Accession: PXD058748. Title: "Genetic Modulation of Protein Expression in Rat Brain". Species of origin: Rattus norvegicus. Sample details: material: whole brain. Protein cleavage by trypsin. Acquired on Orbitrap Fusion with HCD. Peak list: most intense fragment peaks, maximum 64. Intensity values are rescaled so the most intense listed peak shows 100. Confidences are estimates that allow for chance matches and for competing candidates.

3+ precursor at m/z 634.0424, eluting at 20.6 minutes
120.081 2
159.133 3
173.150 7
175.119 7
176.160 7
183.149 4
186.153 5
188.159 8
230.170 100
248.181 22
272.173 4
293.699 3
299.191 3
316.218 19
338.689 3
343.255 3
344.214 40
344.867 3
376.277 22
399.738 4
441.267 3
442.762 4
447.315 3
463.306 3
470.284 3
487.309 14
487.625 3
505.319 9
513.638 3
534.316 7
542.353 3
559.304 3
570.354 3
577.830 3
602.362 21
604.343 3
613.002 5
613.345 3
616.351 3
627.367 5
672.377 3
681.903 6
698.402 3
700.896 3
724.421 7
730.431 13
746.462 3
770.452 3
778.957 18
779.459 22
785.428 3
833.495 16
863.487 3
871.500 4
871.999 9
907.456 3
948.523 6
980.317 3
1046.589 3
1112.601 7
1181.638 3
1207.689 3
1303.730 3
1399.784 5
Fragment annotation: 376.28 = y1 +K[+229.1629] | 505.32 = y2 +E | 746.46 = y4 +LQ | 833.50 = y5 +S | 948.52 = y6 +D | 681.90 = y8²⁺ +GK[+229.1629] | 730.43 = y9²⁺ +P | 778.96 = y10²⁺ +P | 344.21 = b1 +[+229.1629]-N | 441.27 = b2 +P | 534.32 = b6²⁺ | 577.83 = b7²⁺ +S | 698.40 = b9²⁺ +LQ | 487.31 = y2-H2O | 616.35 = y3-NH3 | 316.22 = a1 | 627.37 = int PGK[+229.1629]D | 724.42 = int PPGK[+229.1629]D | 230.17 = tag ion | 779.46 = y10²⁺ iso1
Interpretation: [+229.1629]-NPPGK[+229.1629]DSLQEK[+229.1629]
Confidence in the match: confident
Mods: a TMT 6/10/11-plex tag on the N-terminus, a TMT 6/10/11-plex tag on K5 and a TMT 6/10/11-plex tag on K11; Formula: C75[13C]12H145N18[15N]3O25; Monoisotopic mass: 1899.1034 Da; Precursor error: +1.0 ppm; Matched intensity: 61%; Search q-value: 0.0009; Protein's organism: Rattus norvegicus; Neutral mass: 1899.105 Da; Order taken from the database: G4-K5, L8-Q9